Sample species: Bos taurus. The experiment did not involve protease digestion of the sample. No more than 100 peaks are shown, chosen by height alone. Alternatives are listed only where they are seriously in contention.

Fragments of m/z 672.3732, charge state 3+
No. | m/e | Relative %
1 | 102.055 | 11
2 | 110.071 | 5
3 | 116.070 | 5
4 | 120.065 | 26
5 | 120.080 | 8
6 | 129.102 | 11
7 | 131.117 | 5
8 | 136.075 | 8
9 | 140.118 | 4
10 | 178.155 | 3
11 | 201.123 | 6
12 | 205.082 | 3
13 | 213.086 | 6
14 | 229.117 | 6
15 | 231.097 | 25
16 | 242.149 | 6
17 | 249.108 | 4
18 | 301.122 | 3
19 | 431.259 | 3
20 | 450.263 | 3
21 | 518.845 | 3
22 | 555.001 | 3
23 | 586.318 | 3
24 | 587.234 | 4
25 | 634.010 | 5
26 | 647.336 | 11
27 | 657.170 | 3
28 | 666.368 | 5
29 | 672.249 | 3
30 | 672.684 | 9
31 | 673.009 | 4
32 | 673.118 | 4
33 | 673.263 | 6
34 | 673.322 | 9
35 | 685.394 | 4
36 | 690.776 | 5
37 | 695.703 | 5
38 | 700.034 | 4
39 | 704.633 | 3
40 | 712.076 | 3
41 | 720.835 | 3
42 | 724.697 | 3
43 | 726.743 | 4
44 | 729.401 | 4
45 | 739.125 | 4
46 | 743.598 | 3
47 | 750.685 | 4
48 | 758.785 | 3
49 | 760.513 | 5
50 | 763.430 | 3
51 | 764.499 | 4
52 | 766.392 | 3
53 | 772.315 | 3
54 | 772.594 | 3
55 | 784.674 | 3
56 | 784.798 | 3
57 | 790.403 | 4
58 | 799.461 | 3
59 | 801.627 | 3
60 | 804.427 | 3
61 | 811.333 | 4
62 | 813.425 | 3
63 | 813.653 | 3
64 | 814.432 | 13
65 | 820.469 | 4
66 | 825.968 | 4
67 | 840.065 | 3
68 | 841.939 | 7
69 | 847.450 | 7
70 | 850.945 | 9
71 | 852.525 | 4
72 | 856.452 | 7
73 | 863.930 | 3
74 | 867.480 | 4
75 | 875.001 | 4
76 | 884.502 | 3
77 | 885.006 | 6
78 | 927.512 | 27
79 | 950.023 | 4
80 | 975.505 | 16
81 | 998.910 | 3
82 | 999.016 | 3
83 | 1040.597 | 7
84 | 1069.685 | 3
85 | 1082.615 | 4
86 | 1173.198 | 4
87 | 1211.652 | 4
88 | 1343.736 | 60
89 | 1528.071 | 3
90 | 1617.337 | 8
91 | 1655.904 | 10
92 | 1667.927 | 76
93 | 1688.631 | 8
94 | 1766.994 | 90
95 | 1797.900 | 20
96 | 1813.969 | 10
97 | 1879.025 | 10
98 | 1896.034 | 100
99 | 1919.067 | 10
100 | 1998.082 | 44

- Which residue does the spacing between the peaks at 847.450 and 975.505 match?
  For a gap of 128.055, the match is glutamine (Q), with residue mass 128.059.

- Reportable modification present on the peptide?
  Negative.

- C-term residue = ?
  Threonine, T.

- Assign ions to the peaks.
  y1 at 120.065; y2 at 249.108; y7 at 847.450; y8 at 975.505; b2 at 242.149; b5 at 586.318; b7 at 814.432; b8 at 927.512; b9 at 1040.597; b14 at 1667.927; b15 at 1766.994; b16 at 1896.034; y1-H2O at 102.055; y2-H2O at 231.097; b15-H2O 2+ at 875.001; b16-NH3 at 1879.025; precursor-H2O 3+ at 666.368; int(EV-CO) at 201.123; int(EV) at 229.117

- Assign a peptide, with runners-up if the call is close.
  LQSKEVELLQLRTEVET, confident, 99%

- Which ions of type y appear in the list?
  y1, y2, y7 and y8.

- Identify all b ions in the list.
  b2, b5, b7, b8, b9, b14, b15 and b16.

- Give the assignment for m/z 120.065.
  m/z 120.065 is y1: the last residue (T), charge 1+.

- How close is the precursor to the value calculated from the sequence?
  The m/z should be 672.3722 in theory, so the error is +1.6 ppm.